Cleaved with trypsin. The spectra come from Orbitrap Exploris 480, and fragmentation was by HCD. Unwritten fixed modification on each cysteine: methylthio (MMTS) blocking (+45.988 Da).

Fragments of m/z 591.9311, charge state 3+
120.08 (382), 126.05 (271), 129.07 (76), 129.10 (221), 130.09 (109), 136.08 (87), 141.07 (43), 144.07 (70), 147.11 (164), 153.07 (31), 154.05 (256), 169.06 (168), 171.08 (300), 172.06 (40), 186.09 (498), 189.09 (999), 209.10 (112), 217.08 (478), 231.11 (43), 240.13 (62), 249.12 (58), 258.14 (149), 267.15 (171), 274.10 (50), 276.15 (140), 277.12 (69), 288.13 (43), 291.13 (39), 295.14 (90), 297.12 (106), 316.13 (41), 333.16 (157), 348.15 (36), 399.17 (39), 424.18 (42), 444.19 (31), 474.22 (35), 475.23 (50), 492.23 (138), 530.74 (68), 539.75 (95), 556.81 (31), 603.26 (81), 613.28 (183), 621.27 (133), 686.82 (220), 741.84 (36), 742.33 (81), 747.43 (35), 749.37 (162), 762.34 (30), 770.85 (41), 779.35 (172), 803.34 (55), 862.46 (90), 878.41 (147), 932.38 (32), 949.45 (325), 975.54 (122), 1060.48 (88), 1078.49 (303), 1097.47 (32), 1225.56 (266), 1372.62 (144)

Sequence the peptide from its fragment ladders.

The precursor ion at m/z 591.9311 carries charge 3+, so its neutral mass is 1772.771 Da.

With water plus a proton (19.018) as the starting point, the y ladder from the C-terminus reads:
y1 147.11: +128.09 = K
y2 276.15: +129.04 = E
y4 492.23: +216.08 = a gap, perhaps D + T, or E + S
y5 621.27: +129.04 = E
y6 749.37: +128.10 = K
y7 878.41: +129.04 = E
y8 949.45: +71.04 = A
y9 1078.49: +129.04 = E
y10 1225.56: +147.07 = F
y11 1372.62: +147.06 = F
Gap between the last y ion and the whole peptide (MH+): 401.16 = an open gap

b ions read from the N-terminal end; the starting point is a proton (1.007):
b2 217.08: +216.07 = a gap, perhaps D + T, or E + S
b3 274.10: +57.02 = G

Across the two ladders, b 274.10 to the complement of y 1372.62: 128.07 = Q

These steps get as far as <gap 216.07>GQFFEAEKE<gap 216.08>EK, leaving the gaps open.

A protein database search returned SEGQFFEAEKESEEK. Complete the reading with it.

- SE: calculated 216.075, observed 216.07
- SE: calculated 216.075, observed 216.08
Whole peptide: calculated 1772.774 Da, measured 1772.771.

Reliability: almost certain
Identified fragments: 189.09 is a2; 186.09 is GQ internal; 217.08 is b2; 120.08 is imm F; 949.45 is y8; 1078.49 is y9; 1225.56 is y10; 129.10 is y1-H2O; 686.82 is y11^2; 613.28 is y10^2; 779.35 is y13^2; 267.15 is FF-CO internal; 147.11 is y1; 749.37 is y6; 333.16 is GQF internal; 258.14 is y2-H2O; 878.41 is y7; 1372.62 is y11; 276.15 is y2; 492.23 is y4; 621.27 is y5; 130.09 is y1-NH3; 539.75 is y9^2; 295.14 is FF internal; 1060.48 is y9-H2O; 742.33 is y12-NH3^2; 603.26 is y5-H2O; 277.12 is FE internal; 530.74 is y9-H2O^2; 249.12 is FE-CO internal; 475.23 is y8^2; 274.10 is b3; 424.18 is FFE internal; 770.85 is y13-NH3^2; 741.84 is y12-H2O^2; 348.15 is FEA internal; 474.22 is y4-H2O